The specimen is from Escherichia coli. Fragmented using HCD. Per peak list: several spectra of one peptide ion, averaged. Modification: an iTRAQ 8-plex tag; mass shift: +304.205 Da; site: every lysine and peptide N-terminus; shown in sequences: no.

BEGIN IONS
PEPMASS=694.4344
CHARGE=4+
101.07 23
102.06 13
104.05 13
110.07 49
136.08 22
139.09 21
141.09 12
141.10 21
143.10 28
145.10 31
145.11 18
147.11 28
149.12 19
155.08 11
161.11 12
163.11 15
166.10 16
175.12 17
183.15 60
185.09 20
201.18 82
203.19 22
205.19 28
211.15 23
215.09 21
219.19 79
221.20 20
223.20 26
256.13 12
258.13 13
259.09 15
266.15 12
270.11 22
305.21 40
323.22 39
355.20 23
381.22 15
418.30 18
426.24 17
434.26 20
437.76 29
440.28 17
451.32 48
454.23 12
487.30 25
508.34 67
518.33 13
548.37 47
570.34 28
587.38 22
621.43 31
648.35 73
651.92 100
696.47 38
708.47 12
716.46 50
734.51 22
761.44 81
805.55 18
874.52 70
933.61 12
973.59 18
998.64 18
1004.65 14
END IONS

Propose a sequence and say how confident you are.
EVDIIVTTALIPGKPAPK
Match probability: 99%

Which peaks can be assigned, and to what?
451.32 y1; 548.37 y2; 716.46 y4; 651.92 y7²⁺; 708.47 y8²⁺; 434.26 b1; 648.35 b3; 761.44 b4; 874.52 b5; 973.59 b6; 998.64 y14-H2O²⁺; 266.15 int. PAP; 587.38 int. PGK; 102.06 Imm-E; 305.21 whole tag

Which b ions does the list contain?
b1, b3, b4, b5 and b6.

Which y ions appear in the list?
y1, y2, y4, y7 and y8.

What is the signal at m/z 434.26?
You are looking at b1 at m/z 434.26, which corresponds to the first residue (E), charge 1+.

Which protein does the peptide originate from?
NAD(P) transhydrogenase subunit alpha (pntA, P07001), residues 248 to 265.